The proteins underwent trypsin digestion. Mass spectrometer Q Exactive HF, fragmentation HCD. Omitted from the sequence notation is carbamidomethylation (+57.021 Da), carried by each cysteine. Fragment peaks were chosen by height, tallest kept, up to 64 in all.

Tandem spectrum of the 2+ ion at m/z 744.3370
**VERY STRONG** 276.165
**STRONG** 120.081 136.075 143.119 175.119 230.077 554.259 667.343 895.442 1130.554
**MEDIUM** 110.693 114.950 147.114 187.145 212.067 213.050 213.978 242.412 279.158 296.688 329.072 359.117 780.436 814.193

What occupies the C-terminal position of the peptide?
It is arginine (R).

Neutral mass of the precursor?
(m/z − 1.00728) × 2 = 1486.659 Da.

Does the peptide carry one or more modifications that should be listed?
No, nothing to report.

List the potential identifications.
DNESFDLIYDTR - firm, 99%

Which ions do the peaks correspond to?
175.119 is y1, 276.165 is y2, 554.259 is y4, 667.343 is y5, 780.436 is y6, 895.442 is y7, 230.077 is b2, 359.117 is b3, 212.067 is b2-H2O, 213.050 is b2-NH3, 120.081 is immonium F, 136.075 is immonium Y

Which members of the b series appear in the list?
b2 and b3.